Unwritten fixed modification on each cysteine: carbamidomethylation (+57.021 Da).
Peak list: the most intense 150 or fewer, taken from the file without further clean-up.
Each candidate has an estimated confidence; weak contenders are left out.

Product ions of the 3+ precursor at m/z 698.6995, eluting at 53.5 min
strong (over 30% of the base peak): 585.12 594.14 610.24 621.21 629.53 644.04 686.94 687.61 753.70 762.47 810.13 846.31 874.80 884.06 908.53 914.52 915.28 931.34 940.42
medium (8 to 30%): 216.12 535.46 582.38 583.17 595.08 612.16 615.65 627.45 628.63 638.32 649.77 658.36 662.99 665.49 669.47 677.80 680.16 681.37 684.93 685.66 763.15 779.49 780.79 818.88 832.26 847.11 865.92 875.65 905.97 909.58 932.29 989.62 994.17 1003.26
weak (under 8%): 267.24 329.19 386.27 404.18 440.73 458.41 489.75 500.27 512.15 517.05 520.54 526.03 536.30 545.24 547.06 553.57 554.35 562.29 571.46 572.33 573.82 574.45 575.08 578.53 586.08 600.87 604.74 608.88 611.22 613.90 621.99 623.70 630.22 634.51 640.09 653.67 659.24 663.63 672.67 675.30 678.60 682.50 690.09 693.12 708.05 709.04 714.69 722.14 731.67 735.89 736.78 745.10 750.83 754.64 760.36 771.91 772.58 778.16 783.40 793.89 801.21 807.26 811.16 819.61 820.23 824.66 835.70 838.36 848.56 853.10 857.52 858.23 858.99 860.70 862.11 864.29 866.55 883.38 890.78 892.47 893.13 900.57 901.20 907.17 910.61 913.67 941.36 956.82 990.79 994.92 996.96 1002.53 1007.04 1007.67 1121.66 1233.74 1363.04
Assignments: b2 at 216.12, y2 at 267.24, b3 at 329.19, y3 at 404.18, y9-H2O^2+ or y4 at 535.46, b5 at 571.46, b5 13C at 572.33, b10^2+ at 582.38, y10^2+ at 594.14, b16^3+ at 610.24, b17^3+ at 644.04, y11^2+ at 658.36, b12-H2O^2+ or y17^3+ at 665.49, y12-H2O^2+ at 684.93, y13^2+ at 762.47, b7 at 779.49, b14^2+ at 780.79, y14^2+ at 818.88, b15^2+ at 846.31, b16-NH3^2+ or b16-H2O^2+ at 905.97, b8 at 908.53, b8 13C at 909.58, b16^2+ at 914.52, y8 at 931.34, y8 13C at 932.29, y16^2+ at 940.42
Interpretation: TNIELHAEVRPSIVMHTF
Probability correct: 0.99
Modified residues: none; Formula: C93H148N26O27S; Calculated monoisotopic mass: 2093.0728 Da; Error: +1.8 ppm; Backbone bonds with an ion: 11 of 17; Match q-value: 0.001; Neutral mass: 2093.077 Da; Stretches of unproven order: T1-N2, H6-A7, V9-R10, P11-V14

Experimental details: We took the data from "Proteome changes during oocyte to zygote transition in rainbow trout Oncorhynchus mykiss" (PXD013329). Origin (species): Oncorhynchus mykiss. Experimental condition: material: egg; extract: 1% SDS lysate, in-gel trypsin digest. enzyme=trypsin. Peptides were fragmented with CID and the spectra were recorded on LTQ Orbitrap Elite. Fragment tolerance: 0.5 m/z.